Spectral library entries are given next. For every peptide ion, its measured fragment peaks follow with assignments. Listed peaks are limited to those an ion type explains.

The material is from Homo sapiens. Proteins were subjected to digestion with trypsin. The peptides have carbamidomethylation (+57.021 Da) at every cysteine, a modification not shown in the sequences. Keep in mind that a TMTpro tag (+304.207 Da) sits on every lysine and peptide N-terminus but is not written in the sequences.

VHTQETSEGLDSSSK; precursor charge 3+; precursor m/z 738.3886
101.071	119	Q immonium
110.072	330	H immonium
143.118	91	internal GL-CO
171.076	58	internal TS-H2O
171.113	63	internal GL
175.071	56	internal SS
189.087	62	internal TS
217.082	83	internal SE
230.114	126	internal TQ
239.113	54	internal HT
256.093	60	internal SEG-H2O
258.109	67	internal QE
274.104	155	internal SEG
305.215	241	intact tag
359.156	99	internal TQE
376.288	201	a1
404.283	741	b1
451.320	444	y1
513.347	178	a2
538.352	587	y2
541.342	913	b2
614.394	97	a3
624.379	524	b3-H2O
642.390	301	b3
712.416	570	y4
742.452	187	a4
752.437	565	b4-H2O
770.448	704	b4
809.437	67	y5-H2O
827.444	482	y5
871.495	286	a5
881.480	242	b5-H2O
899.491	999	b5
940.528	89	y6
982.528	593	b6-H2O
997.549	218	y7
1000.539	447	b6
1069.560	264	b7-H2O
1087.570	139	b7
1198.603	202	b8-H2O
1213.623	68	y9
1216.611	115	b8
1255.624	153	b9-H2O
1273.635	271	b9
ID confidence: secure

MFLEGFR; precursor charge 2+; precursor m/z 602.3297
102.055	138	E immonium
112.087	163	R-NH3 immonium
120.081	680	F immonium
158.092	311	y1-NH3
175.119	847	y1
261.160	162	internal FL
300.155	39	internal LEG
305.160	152	y2-NH3
305.214	205	intact tag
322.187	48	y2
362.182	162	y3-NH3
379.209	999	y3
436.255	278	b1
508.251	43	y4
555.328	36	a2
583.323	429	b2
621.334	107	y5
668.414	45	a3
696.407	215	b3
768.404	105	y6
825.453	106	b4
882.474	56	b5
ID confidence: secure

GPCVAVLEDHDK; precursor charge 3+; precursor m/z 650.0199
102.055	45	E immonium
110.072	736	H immonium
143.118	47	internal VA-CO
171.113	56	internal VA
185.165	43	internal VL-CO
213.160	37	internal VL
225.098	79	internal DH-CO
230.096	40	internal PC-CO
243.134	39	internal LE
253.093	233	internal DH
258.091	108	internal PC
305.214	247	intact tag
357.159	83	internal PCV
362.236	341	b1
368.120	59	internal DHD
428.196	91	internal PCVA
451.320	653	y1
530.783	54	y6^2
566.347	600	y2
591.324	84	a3
619.319	863	b3
690.393	207	a4
703.406	603	y3
718.388	786	b4
761.429	57	a5
789.425	999	b5
800.422	52	y4-H2O
818.433	258	y4
860.500	62	a6
888.494	365	b6
929.465	128	y5-H2O
947.475	192	y5
1001.582	54	b7
1060.559	131	y6
1159.629	75	y7
1230.666	61	y8
1245.648	81	b9
1497.731	38	b11
ID confidence: secure

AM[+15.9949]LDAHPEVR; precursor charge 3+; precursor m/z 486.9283
110.072	999	H immonium
112.087	27	R-NH3 immonium
158.092	54	y1-NH3
175.119	254	y1
181.108	85	internal AH-CO
199.108	40	internal PE-CO
209.103	138	internal AH
227.103	119	internal PE
229.119	27	internal LD
235.119	21	internal HP
257.161	63	y2-NH3
274.188	447	y2
305.215	34	intact tag
324.130	15	internal DAH
326.171	50	internal PEV
348.257	38	a1
376.252	253	b1
403.230	43	y3
459.289	98	b2-CH4SO
482.273	13	y4-H2O
483.256	99	y4-NH3
500.283	747	y4
523.287	155	b2
572.373	36	b3-CH4SO
619.332	21	y5-H2O
636.371	19	b3
637.342	126	y5
687.400	304	b4-CH4SO
708.379	125	y6
751.399	89	b4
758.437	114	b5-CH4SO
822.435	39	b5
823.404	64	y7
936.490	36	y8
1019.527	51	y9-CH4SO
ID confidence: secure

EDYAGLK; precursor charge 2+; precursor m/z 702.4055
136.075	27	Y immonium
279.098	18	internal DY
292.129	20	internal YAG
305.214	301	intact tag
406.262	142	a1
407.156	32	internal DYAG
434.257	371	b1
451.320	705	y1
549.284	999	b2
564.404	163	y2
621.425	511	y3
684.352	146	a3
692.463	256	y4
712.347	433	b3
755.389	99	a4
765.369	19	b4-H2O
783.384	405	b4
840.406	424	b5
855.526	254	y5
925.495	149	a6
953.489	213	b6
970.554	112	y6
ID confidence: secure

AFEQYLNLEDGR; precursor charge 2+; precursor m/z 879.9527
101.071	38	Q immonium
102.055	29	E immonium
112.087	75	R-NH3 immonium
120.081	98	F immonium
136.076	156	Y immonium
157.109	26	y1-H2O
158.092	142	y1-NH3
175.119	238	y1
215.114	86	y2-NH3
228.134	61	internal LN
232.140	999	y2
258.108	30	internal EQ
277.119	39	internal FE
305.214	180	intact tag
330.140	36	y3-NH3
347.167	135	y3
348.257	121	a1
376.252	294	b1
405.176	38	internal FEQ
476.210	35	y4
523.319	87	b2
589.297	47	y5
624.369	26	a3
652.362	102	b3
686.310	41	y6-NH3
703.334	40	y6
780.420	150	b4
816.423	30	y7
915.490	39	a5
943.487	75	b5
979.481	31	y8
1107.549	43	y9
ID confidence: secure